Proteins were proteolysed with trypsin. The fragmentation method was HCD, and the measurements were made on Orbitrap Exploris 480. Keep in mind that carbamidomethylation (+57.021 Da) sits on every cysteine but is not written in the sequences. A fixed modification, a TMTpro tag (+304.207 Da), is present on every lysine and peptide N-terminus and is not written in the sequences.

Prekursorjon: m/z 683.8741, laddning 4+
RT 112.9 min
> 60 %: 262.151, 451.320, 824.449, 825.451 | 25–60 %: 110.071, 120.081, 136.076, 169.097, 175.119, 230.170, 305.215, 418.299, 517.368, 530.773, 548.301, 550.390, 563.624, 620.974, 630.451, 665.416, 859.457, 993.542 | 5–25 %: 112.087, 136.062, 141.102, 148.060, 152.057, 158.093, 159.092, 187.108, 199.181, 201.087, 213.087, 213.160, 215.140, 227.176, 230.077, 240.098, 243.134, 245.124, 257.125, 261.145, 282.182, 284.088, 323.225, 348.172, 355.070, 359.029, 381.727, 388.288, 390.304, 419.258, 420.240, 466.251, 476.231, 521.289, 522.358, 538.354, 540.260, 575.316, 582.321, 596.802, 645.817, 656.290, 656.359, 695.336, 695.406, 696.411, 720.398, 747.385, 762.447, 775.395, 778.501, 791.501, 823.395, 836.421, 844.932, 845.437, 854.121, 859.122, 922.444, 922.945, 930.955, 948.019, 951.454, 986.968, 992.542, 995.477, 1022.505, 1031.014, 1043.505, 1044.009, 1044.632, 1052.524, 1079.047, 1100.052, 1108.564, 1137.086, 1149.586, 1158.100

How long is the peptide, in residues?
21 residues.

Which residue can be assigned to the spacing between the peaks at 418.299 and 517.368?
gap=99.069; residue=valine (V); residue mass=99.068

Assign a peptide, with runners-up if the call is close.
LVIIEGDLERTEERAELAESR (confidence 0.99)

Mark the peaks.
imm R-NH3 = 112.087, y1-NH3+ = 158.093, y1+ = 175.119, y2-NH3+ = 245.124, y2+ = 262.151, whole tag = 305.215, a1+ = 390.304, b1+ = 418.299, y8++ = 466.251, b2+ = 517.368, y9++ = 530.773, y14+++ = 563.624, y5+ = 575.316, y16+++ = 620.974, b3+ = 630.451, y11++ = 645.817, y7+ = 775.395, b19+++ = 824.449, y14-NH3++ = 836.421, y14++ = 844.932, y14++ M+1 = 845.437, y16-NH3++ = 922.444, y16-NH3++ M+1 = 922.945, y16++ = 930.955, y17-NH3++ = 986.968, y17++ = 995.477, y9-NH3+ = 1043.505, b7+ = 1044.632, y19-NH3++ = 1100.052, y19++ = 1108.564, y20-NH3++ = 1149.586, y20++ = 1158.100